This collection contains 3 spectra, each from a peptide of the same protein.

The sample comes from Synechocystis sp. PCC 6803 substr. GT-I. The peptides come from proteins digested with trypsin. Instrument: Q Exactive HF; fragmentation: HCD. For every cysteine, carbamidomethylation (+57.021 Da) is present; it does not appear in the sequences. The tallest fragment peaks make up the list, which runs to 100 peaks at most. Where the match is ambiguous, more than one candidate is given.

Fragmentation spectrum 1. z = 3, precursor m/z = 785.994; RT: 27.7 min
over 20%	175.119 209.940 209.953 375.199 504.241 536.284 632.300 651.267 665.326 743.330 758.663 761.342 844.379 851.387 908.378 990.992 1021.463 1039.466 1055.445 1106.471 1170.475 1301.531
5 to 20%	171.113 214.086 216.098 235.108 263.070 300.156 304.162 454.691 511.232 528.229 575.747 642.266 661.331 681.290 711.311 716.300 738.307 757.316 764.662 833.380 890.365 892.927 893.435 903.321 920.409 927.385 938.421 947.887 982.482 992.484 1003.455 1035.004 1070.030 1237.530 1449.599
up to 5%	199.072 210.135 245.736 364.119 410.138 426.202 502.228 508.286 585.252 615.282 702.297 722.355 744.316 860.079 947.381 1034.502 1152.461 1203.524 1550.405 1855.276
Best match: LGEVHEGESTM[Oxidation]DFM[Oxidation]EQEAER, 0.99
Assigned peaks:
171.113,b_2
175.119,y_1
263.070,internal-M[Oxidation]D
300.156,b_3
304.162,y_2
364.119,internal-TM[Oxidation]D
375.199,y_3
410.138,internal-M[Oxidation]DF
426.202,b_8++
454.691,y_7++
504.241,y_4
508.286,a_5
511.232,b_10-H2O++
528.229,y_8++
536.284,b_5
632.300,y_5
642.266,b_12-H2O++
651.267,b_12++
665.326,b_6
743.330,y_6-H2O
744.316,y_6-NH3
761.342,y_6
764.662,precursor-CH4SO+++
833.380,b_8-H2O
844.379,y_7-CH4SO
851.387,b_8
890.365,y_7-H2O
908.378,y_7
920.409,b_9-H2O
938.421,b_9
1021.463,b_10-H2O
1039.466,b_10
1055.445,y_8
1106.471,y_9-CH4SO
1152.461,y_9-H2O
1170.475,y_9
1237.530,b_12-CH4SO
1301.531,b_12

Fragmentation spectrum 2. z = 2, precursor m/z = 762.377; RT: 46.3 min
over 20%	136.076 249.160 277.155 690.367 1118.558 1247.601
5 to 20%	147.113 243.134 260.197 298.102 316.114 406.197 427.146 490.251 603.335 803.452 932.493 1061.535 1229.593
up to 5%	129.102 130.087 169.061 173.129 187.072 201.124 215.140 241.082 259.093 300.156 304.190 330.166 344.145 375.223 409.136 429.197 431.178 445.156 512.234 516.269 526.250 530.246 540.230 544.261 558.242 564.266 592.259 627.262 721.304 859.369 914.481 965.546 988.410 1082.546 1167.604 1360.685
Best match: YLEGEEISIDDIK, 0.99
Assigned peaks:
129.102,y_1-H2O
130.087,y_1-NH3
136.076,immonium Y
147.113,y_1
169.061,internal-EG-H2O
173.129,internal-IS-CO
187.072,internal-EG
201.124,internal-IS
215.140,internal-LE-CO
241.082,internal-EE-H2O
243.134,internal-LE
249.160,a_2
259.093,internal-EE
260.197,y_2
277.155,b_2
298.102,internal-EGE-H2O
300.156,internal-LEG
316.114,internal-EGE
330.166,internal-EIS
344.145,internal-IDD
375.223,y_3
406.197,b_3
429.197,internal-LEGE
431.178,internal-SIDD
445.156,internal-EGEE
490.251,y_4
564.266,a_5
592.259,b_5
603.335,y_5
690.367,y_6
721.304,b_6
803.452,y_7
914.481,y_8-H2O
932.493,y_8
1061.535,y_9
1118.558,y_10
1229.593,y_11-H2O
1247.601,y_11
1360.685,y_12

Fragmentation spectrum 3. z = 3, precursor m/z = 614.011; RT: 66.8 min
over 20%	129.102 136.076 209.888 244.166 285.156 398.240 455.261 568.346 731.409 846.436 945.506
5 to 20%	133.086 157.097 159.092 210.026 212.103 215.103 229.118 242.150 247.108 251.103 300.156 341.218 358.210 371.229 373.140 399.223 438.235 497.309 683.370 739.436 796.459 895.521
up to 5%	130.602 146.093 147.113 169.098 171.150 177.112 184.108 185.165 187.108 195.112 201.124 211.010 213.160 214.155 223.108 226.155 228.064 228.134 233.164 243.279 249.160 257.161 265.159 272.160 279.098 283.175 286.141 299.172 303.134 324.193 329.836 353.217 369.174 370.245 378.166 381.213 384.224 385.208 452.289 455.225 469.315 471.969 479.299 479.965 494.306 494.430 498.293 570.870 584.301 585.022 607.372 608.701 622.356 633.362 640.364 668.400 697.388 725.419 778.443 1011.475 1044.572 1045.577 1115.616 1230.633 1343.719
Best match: GVQLVLDAVVDYLPNPK, 0.99
Assigned peaks:
129.102,a_2
136.076,immonium Y
147.113,y_1
157.097,b_2
184.108,internal-PN-CO
185.165,internal-LV-CO
187.108,internal-VD-CO
201.124,internal-LD-CO
212.103,internal-PN
213.160,internal-LV
214.155,internal-QL-CO
215.103,internal-VD
226.155,y_2-H2O
228.134,y_4++
229.118,internal-LD
242.150,internal-QL
244.166,y_2
251.103,internal-DY-CO
257.161,a_3
279.098,internal-DY
285.156,b_3
286.141,internal-DAV
300.156,internal-LDA
341.218,internal-VQL
358.210,y_3
370.245,a_4
378.166,internal-VDY
381.213,b_4-NH3
385.208,internal-DAVV
398.240,b_4
399.223,internal-VLDA
438.235,y_4-NH3
455.261,y_4
469.315,a_5
479.299,b_5-H2O
497.309,b_5
568.346,y_5
725.419,b_7
731.409,y_6
778.443,y_14++
796.459,b_8
846.436,y_7
895.521,b_9
945.506,y_8
1044.572,y_9
1045.577,y_9 isotope
1115.616,y_10
1230.633,y_11
1343.719,y_12

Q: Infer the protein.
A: Elongation factor G 1 (fusA, P28371).

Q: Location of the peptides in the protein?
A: LGEVHEGESTMDFMEQEAER (38-57), YLEGEEISIDDIK (228-240), GVQLVLDAVVDYLPNPK (265-281).

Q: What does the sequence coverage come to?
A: Of the 695 residues in the protein, the peptides cover 50, or 7%.